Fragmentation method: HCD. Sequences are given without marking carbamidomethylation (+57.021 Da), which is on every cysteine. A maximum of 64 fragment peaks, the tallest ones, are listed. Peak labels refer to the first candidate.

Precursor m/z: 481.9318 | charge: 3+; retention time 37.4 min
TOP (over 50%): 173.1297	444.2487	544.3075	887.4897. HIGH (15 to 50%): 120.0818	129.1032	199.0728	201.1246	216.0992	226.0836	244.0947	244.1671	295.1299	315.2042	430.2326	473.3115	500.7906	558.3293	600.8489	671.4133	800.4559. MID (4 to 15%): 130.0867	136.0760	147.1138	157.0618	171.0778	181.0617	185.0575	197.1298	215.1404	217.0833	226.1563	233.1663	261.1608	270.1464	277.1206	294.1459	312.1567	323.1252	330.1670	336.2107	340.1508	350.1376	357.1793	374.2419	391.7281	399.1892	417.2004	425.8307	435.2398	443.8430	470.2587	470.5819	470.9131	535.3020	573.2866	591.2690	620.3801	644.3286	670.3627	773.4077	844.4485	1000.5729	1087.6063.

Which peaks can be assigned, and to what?
y1+ +K: 147.1138
y2+ +P: 244.1671
y3+ +A: 315.2042
y4+ +D: 430.2326
y5+ +K: 558.3293
y6+ +I: 671.4133
y6++: 336.2107
y7+ +E: 800.4559
y8+ +S: 887.4897
y8++: 444.2487
y9+ +L: 1000.5729
y9++: 500.7906
y10+ +S: 1087.6063
y10++: 544.3075
y11++ +I: 600.8489
b2+ +NE: 244.0947
b3+ +I: 357.1793
b6+ +SLS: 644.3286
y1-H2O+: 129.1032
y1-NH3+: 130.0867
y2-H2O+: 226.1563
y7-H2O++: 391.7281
y8-H2O++: 435.2398
y10-H2O++: 535.3020
b2-H2O+: 226.0836
b3-NH3+: 340.1508
a2+: 216.0992
int(IS-CO): 173.1297
int(SE-H2O): 199.0728
int(IS): 201.1246
int(SE): 217.0833
int(EIS-H2O): 312.1567
int(EIS): 330.1670
int(SLSE): 417.2004

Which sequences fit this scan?
NEISLSEIKDAPK
Certainty: 99%

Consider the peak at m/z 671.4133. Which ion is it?
The ion y6+ accounts for m/z 671.4133: the last 6 residues (IKDAPK), charge 1+.